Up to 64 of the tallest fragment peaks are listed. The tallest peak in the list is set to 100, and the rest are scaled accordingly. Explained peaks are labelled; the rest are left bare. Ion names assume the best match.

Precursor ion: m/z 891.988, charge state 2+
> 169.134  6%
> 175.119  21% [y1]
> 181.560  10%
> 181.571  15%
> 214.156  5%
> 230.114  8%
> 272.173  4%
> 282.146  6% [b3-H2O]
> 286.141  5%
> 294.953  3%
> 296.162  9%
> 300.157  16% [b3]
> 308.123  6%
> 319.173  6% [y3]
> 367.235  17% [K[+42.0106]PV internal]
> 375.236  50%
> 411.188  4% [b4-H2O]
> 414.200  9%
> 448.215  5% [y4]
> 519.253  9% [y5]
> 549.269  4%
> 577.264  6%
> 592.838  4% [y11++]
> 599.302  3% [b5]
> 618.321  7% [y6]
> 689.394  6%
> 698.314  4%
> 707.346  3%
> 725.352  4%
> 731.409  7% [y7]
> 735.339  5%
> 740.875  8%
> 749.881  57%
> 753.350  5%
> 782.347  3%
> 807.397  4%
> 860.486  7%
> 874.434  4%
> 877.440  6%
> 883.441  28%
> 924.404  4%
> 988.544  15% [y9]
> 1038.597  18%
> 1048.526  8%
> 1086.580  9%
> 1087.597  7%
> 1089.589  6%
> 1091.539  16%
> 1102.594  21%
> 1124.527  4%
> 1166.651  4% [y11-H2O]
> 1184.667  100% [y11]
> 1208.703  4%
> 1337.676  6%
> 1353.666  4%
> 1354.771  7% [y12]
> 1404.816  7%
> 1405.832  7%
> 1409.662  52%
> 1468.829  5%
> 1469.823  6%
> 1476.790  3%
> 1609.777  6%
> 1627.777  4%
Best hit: EGLEK[+42.0106]PVSK[+42.0106]LVAESGR
Probability: 90%
Modified residues: acetylation on K5 and acetylation on K9
Theoretical neutral mass: 1781.9523 Da
Cleavages seen: 10 of 15
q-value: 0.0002
Protein: Large ribosomal subunit protein mL44 (MRPL3, P36516)
Organism: Saccharomyces cerevisiae

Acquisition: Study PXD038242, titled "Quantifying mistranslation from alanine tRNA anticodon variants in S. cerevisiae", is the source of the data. Species of origin: Saccharomyces cerevisiae. Recorded for this sample: material: cells; medium: medium lacking leucine and uracil. The proteins were cleaved with trypsin. The instrument was Orbitrap Eclipse, and the fragmentation method was HCD.